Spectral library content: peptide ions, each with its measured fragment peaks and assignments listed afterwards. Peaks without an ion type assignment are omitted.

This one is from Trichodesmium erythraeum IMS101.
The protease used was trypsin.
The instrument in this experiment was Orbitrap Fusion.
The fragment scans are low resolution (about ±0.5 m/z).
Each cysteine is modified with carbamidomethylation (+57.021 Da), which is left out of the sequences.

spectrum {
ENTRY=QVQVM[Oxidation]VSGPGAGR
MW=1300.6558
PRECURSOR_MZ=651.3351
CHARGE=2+
# m/z (Th)	Height	ion
601.3	100.0	y7
339.1	34.2	b3-NH3
585.2	32.3	b5-NH3
457.3	23.5	y5
683.4	22.4	b6-H2O or y8-NH3
228.0	21.5	b2
514.3	19.9	y6
847.4	19.3	y9
946.3	19.1	y10
}
P(correct): 99%

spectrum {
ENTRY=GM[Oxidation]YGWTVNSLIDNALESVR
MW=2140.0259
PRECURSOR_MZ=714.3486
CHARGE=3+
# m/z (Th)	Height	ion
903.4	100.0	y8
1016.4	53.9	y9
788.3	44.9	y7
603.2	41.5	y5
490.2	35.7	y4
904.3	34.8	y8 13C
1017.5	27.1	y9 13C
361.1	22.4	y3
886.4	22.1	y8-NH3
789.3	18.5	y7 13C
674.3	15.7	y6
205.0	14.5	b2
811.2	13.6	b7
604.2	13.0	y5 13C
344.0	11.4	y3-NH3
1129.5	11.2	y10
1216.5	11.2	y11
583.1	11.0	a5
175.1	10.4	y1
999.4	9.2	y9-NH3
771.3	8.6	y7-NH3
611.1	8.2	b5
368.1	8.0	b3
887.3	8.0	y8-NH3 13C
425.1	7.5	b4
159.0	7.5	immonium W
491.2	7.3	y4 13C
885.4	7.2	y8-H2O
407.1	6.9	b4-H2O
509.0	6.9	y9++
684.2	6.5	a6
1313.6	5.7	y12-NH3
1130.5	5.3	y10 13C
694.1	5.0	b6-H2O
136.1	4.9	immonium Y
158.1	4.9	y1-NH3
}
P(correct): 99%

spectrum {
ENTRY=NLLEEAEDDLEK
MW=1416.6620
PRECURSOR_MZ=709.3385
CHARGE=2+
# m/z (Th)	Height	ion
200.1	100.0	a2
228.1	41.1	b2
1077.4	40.0	y9
1190.5	30.9	y10
819.3	30.8	y7
341.2	29.2	b3
948.3	26.4	y8
504.2	20.8	y4
1078.3	20.7	y9 13C
1191.4	18.9	y10 13C
748.2	15.9	y6
389.2	14.4	y3
949.3	14.1	y8 13C
1059.4	13.8	y9-H2O
619.2	13.6	y5
930.3	11.3	y8-H2O
323.1	10.1	b3-H2O
802.3	9.8	y7-NH3
820.3	9.6	y7 13C
276.1	7.3	y2
147.1	6.9	y1
258.1	6.1	y2-H2O
653.1	5.7	b6-NH3
749.2	5.7	y6 13C
}
P(correct): 99%